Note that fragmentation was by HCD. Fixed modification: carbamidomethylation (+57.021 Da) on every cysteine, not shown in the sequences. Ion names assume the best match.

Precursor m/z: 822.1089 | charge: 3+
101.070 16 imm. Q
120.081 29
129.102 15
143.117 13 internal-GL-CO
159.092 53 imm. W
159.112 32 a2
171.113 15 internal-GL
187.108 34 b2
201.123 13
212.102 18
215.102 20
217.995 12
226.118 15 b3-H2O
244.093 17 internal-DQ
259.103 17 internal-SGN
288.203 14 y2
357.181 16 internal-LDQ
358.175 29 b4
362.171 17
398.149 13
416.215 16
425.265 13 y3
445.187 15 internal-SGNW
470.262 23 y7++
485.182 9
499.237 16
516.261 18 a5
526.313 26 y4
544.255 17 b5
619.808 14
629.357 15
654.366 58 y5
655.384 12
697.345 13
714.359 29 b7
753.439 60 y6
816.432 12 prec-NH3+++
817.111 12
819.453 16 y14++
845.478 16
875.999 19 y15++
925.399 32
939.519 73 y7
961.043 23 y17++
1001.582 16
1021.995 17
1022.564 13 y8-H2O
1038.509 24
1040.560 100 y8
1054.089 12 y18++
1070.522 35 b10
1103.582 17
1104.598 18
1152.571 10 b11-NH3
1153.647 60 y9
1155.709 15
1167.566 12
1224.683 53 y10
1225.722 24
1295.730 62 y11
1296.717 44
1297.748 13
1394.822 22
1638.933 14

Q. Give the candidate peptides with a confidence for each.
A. VSGNWGLLDQVAALTWVQTHIR, confident, 99%

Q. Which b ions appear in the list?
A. b2, b4, b5, b7 and b10.

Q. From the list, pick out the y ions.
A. y2, y3, y4, y5, y6, y7, y8, y9, y10, y11, y14, y15, y17 and y18.

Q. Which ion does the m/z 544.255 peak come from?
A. mz=544.255; ion=b5; description=the first 5 residues (VSGNW), charge 1+

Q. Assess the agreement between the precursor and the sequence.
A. The error is +1.1 ppm, given a calculated m/z of 822.1080.